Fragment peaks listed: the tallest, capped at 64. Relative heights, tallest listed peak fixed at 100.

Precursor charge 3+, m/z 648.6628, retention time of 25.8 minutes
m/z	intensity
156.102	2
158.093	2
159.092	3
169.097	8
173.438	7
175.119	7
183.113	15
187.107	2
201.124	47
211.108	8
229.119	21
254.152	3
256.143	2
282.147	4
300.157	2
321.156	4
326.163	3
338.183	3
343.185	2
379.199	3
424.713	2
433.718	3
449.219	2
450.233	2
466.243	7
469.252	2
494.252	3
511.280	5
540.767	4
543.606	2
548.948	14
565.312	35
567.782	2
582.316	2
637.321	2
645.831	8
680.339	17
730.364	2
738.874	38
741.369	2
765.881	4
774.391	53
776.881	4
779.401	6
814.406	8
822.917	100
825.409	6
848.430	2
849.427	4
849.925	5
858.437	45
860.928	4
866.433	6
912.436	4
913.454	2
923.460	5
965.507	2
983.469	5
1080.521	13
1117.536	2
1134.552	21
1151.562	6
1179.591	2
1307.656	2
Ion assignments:
175.119 → y1+
338.183 → y2+
466.243 → y3+
565.312 → y4+
680.339 → y5+
779.401 → y6+
866.433 → y7+
433.718 → y7++
923.460 → y8+
1134.552 → y10+
567.782 → y10++
645.831 → y11++
738.874 → y12++
774.391 → y13++
822.917 → y14++
548.948 → y14+++
858.437 → y15++
229.119 → b2+
300.157 → b3+
158.093 → y1-NH3+
321.156 → y2-NH3+
449.219 → y3-NH3+
848.430 → y7-H2O+
424.713 → y7-H2O++
1117.536 → y10-NH3+
637.321 → y11-NH3++
730.364 → y12-NH3++
765.881 → y13-NH3++
814.406 → y14-NH3++
849.427 → y15-H2O++
849.925 → y15-NH3++
211.108 → b2-H2O+
282.147 → b3-H2O+
379.199 → b4-H2O+
450.233 → b5-H2O+
201.124 → a2+
169.097 → internal AP
187.107 → internal SV
343.185 → internal WR
511.280 → internal PAWR
159.092 → Imm-W
Possible identities:
#1 EVAPAWRPNGSVDVQYR (prob. 0.99)
Modified residues: none; Chemical formula: C86H130N26O26; Mass error: +0.8 ppm; Bond coverage: 14 of 16; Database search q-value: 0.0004; Protein: Major outer membrane protein (HMPREF0397_1003, D5RCR8); Position in protein: 49-65

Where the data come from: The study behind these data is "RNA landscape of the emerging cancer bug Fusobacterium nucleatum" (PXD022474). Sample species: Fusobacterium nucleatum subsp. nucleatum ATCC 23726. The study maps the RNA landscape of Fusobacterium nucleatum and tests the regulatory sRNA FoxI by proteomics. Total protein or outer membrane fractions were analysed from bacteria carrying an empty vector, a FoxI overexpression plasmid, or a plasmid expressing the mutant FoxI-3C, with a gel region of interest analysed. Sample details: strain: ATCC 23726. Proteolytic enzyme: trypsin. Tandem mass spectra were obtained on Orbitrap Fusion by means of HCD fragmentation.